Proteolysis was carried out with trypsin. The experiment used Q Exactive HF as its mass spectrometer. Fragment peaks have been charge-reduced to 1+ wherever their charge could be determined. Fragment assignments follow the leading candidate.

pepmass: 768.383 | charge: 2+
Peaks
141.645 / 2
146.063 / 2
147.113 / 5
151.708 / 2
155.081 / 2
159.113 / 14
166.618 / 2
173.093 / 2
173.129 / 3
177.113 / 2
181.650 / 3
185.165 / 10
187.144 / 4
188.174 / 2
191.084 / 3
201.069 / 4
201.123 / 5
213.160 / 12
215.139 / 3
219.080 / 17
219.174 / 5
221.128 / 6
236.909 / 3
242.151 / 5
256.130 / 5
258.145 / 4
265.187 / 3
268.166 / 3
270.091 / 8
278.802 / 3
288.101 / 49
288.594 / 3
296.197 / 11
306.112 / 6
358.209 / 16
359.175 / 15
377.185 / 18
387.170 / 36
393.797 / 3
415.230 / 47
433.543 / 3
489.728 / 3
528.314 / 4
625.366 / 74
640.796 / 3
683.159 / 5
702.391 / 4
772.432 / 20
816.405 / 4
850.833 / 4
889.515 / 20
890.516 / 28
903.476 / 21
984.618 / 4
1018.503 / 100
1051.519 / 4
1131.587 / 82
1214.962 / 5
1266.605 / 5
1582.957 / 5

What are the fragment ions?
147.113 is y_1, 155.081 is internal-GP, 185.165 is internal-VI-CO, 191.084 is a_2, 201.069 is b_2-H2O, 213.160 is internal-VI, 219.080 is b_2, 268.166 is internal-PIG, 288.101 is b_3-H2O, 306.112 is b_3, 358.209 is y_3, 387.170 is b_4-H2O, 415.230 is y_4, 528.314 is y_5, 625.366 is y_6, 772.432 is y_7, 903.476 is y_8, 1018.503 is y_9, 1131.587 is y_10

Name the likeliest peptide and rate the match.
MSSVIDMFPIGPNK (99%)

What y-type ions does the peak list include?
y1, y3, y4, y5, y6, y7, y8, y9 and y10.

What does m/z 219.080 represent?
m/z 219.080 = b_2; the first 2 residues (MS), charge 1+.

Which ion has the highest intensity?
That peak, m/z 1018.503, is y_9: the last 9 residues (DMFPIGPNK), charge 1+.